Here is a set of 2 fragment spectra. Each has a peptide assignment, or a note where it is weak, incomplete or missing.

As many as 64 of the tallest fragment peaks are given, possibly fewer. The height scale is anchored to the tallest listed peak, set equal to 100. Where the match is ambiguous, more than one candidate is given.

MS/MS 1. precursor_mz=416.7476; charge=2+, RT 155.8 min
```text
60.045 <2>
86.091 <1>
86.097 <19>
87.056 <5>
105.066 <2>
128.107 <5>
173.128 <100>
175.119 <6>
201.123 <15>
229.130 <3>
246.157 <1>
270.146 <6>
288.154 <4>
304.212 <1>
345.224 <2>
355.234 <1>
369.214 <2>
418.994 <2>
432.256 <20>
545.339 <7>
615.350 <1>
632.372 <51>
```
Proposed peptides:
* SISISVAR (prob. 0.98)
Marked peaks:
```text
60.045 <2> (a1)
86.091 <1> (?)
86.097 <19> (imm(L/I))
87.056 <5> (?)
105.066 <2> (?)
128.107 <5> (?)
173.128 <100> (a2)
175.119 <6> (y1)
201.123 <15> (b2)
229.130 <3> (y2-NH3)
246.157 <1> (y2)
270.146 <6> (b3-H2O)
288.154 <4> (b3)
304.212 <1> (?)
345.224 <2> (y3)
355.234 <1> (?)
369.214 <2> (?)
418.994 <2> (?)
432.256 <20> (y4)
545.339 <7> (y5)
615.350 <1> (y6-NH3)
632.372 <51> (y6)
```

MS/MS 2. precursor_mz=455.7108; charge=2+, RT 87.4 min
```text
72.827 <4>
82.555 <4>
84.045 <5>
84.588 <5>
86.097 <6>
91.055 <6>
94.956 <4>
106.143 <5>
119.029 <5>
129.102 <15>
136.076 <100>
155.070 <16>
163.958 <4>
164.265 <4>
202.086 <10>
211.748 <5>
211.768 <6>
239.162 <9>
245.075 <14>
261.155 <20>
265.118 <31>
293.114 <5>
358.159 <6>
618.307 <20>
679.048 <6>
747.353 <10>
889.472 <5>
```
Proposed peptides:
* YEDEINK (prob. 0.40)
* other (prob. 0.60)
Marked peaks:
```text
72.827 <4> (?)
82.555 <4> (?)
84.045 <5> (imm(E-H2O))
84.588 <5> (?)
86.097 <6> (imm(L/I))
91.055 <6> (?)
94.956 <4> (?)
106.143 <5> (?)
119.029 <5> (?)
129.102 <15> (y1-H2O)
136.076 <100> (imm(Y))
155.070 <16> (?)
163.958 <4> (?)
164.265 <4> (?)
202.086 <10> (?)
211.748 <5> (?)
211.768 <6> (?)
239.162 <9> (?)
245.075 <14> (int ED)
261.155 <20> (y2)
265.118 <31> (a2)
293.114 <5> (b2)
358.159 <6> (int DEI)
618.307 <20> (y5)
679.048 <6> (?)
747.353 <10> (y6)
889.472 <5> (?)
```

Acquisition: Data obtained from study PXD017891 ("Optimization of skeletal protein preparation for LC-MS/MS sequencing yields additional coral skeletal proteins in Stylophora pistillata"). organism=Stylophora pistillata. Digestion protease: trypsin. The spectra were recorded on Orbitrap Fusion Lumos.